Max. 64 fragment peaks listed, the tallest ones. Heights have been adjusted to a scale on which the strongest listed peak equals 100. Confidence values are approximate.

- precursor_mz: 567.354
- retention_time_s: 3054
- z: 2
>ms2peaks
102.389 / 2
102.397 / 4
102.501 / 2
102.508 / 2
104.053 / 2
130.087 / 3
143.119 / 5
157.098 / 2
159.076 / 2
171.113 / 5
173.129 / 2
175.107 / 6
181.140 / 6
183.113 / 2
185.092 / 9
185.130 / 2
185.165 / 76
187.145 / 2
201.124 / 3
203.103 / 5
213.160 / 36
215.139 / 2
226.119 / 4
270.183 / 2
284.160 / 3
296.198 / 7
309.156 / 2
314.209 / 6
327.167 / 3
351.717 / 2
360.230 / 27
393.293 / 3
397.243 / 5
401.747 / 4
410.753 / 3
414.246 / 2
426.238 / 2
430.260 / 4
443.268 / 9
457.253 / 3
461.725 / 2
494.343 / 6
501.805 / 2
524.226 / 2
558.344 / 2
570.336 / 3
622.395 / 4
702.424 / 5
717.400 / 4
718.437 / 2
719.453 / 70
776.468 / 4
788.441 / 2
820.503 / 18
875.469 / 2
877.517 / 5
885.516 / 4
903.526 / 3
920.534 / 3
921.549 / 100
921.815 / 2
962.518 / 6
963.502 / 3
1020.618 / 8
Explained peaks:
| m/z | ion |
|---|---|
| 181.14 | y1 |
| 393.29 | y3 |
| 494.34 | y4 |
| 622.40 | y5 |
| 719.45 | y6 |
| 360.23 | y6++ |
| 820.50 | y7 |
| 410.75 | y7++ |
| 921.55 | y8 |
| 1020.62 | y9 |
| 213.16 | b2 |
| 314.21 | b3 |
| 702.42 | y6-NH3 |
| 351.72 | y6-NH3++ |
| 401.75 | y7-H2O++ |
| 501.81 | y9-H2O++ |
| 296.20 | b3-H2O |
| 397.24 | b4-H2O |
| 185.17 | a2 |
| 558.34 | p-H2O++ |
| 173.13 | int. VT-CO |
| 175.11 | int. TT-CO |
| 183.11 | int. VT-H2O |
| 185.09 | int. TT-H2O |
| 201.12 | int. VT |
| 203.10 | int. TT |
| 226.12 | int. PQ |
| 309.16 | int. TPQ-H2O |
| 327.17 | int. TPQ |
| 426.24 | int. PQTV |
Call: IVTTPQTVLR(+6) (prob. 99%)
Mods: a heavy SILAC label on R10 | Calculated mass: 1132.6911 Da | From protein: Large ribosomal subunit protein bL21m (MRPL21, Q7Z2W9) | Residues: 185-194 | Precursor neutral mass: 1132.693 Da | Order not shown by the fragments: V8-L9

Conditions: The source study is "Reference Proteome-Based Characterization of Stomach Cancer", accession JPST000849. The sample was prepared from Homo sapiens. Cleavage enzyme: trypsin. Instrument: Q Exactive (fragmentation by HCD).